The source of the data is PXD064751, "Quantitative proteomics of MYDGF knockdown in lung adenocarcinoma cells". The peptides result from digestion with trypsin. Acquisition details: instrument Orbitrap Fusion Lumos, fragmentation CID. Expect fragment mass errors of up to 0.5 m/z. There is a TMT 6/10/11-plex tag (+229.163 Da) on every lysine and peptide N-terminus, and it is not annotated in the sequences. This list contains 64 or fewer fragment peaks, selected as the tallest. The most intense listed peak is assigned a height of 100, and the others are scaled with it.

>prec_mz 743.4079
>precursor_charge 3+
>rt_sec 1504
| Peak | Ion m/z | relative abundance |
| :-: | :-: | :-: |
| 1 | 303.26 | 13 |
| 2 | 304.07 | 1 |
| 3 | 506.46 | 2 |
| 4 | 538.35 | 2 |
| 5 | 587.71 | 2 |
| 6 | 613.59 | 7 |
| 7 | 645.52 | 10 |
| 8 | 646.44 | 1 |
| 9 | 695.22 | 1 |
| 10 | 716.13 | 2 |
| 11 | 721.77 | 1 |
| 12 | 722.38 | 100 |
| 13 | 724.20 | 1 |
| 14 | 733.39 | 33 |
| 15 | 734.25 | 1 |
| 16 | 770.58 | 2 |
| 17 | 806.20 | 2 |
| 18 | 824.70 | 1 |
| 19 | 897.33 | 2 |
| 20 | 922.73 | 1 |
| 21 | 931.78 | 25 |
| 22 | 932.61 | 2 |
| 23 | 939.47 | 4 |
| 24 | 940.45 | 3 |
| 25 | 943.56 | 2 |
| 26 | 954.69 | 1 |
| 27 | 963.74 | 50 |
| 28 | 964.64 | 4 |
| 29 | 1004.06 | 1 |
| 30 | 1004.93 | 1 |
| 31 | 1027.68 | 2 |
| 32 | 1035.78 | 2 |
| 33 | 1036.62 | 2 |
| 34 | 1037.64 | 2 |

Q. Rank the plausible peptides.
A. IVKM(ox)EVDYSATVDQR
ID confidence: secure

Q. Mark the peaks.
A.
303.26,y2
645.52,b7++
806.20,b10++
939.47,y8
940.45,y8 M+1
963.74,b13++
1036.62,y9-H2O
1037.64,y9-H2O M+1

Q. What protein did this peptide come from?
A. 26S proteasome non-ATPase regulatory subunit 12 (PSMD12, O00232), residues 13 to 27.

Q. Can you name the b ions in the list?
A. b7, b10 and b13.